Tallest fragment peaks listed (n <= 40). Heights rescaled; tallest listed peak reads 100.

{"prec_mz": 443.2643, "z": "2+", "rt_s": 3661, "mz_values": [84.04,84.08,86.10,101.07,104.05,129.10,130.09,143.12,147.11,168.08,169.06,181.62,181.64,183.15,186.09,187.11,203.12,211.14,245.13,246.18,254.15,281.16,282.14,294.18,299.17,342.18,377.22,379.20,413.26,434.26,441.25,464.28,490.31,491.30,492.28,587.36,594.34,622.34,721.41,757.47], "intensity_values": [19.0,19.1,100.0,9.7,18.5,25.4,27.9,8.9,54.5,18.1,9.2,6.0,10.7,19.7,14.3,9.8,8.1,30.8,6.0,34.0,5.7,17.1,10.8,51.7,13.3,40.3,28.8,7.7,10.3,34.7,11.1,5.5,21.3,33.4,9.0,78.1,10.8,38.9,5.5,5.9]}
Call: QGLPLMVK (confident)
Mods: none
Calculated mass: 884.5154 Da
Matched intensity: 91%
Bonds covered: 7 of 7
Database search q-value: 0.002
Observed mass: 884.514 Da
Ions assigned: immonium Q-NH3 at 84.04; immonium K-NH3 at 84.08; immonium L/I at 86.10; a1 at 101.07; immonium M at 104.05; y1-H2O at 129.10; y1-NH3 at 130.09; y1 at 147.11; b2-H2O at 168.08; b2-NH3 at 169.06; internal LP-CO at 183.15; b2 at 186.09; internal LP at 211.14; internal LM at 245.13; y2 at 246.18; b3-H2O at 281.16; b3-NH3 at 282.14; y5²⁺ at 294.18; b3 at 299.17; internal PLM at 342.18; y3 at 377.22; b4-NH3 at 379.20; precursor-H2O²⁺ at 434.26; internal PLMV at 441.25; y4 at 490.31; b5-H2O at 491.30; b5-NH3 at 492.28; y5 at 587.36; b6-H2O at 622.34; b7-H2O at 721.41; y7 at 757.47

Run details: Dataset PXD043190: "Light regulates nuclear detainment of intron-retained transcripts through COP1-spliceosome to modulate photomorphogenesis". The sample analysed here came from Arabidopsis thaliana. Sample conditions: genotype: DCS2 overexpression (YFP tag); treatment: immunoprecipitation bait DCS2 (YFP tag). Digestion of the proteins employed trypsin. Instrument: Orbitrap Fusion, HCD.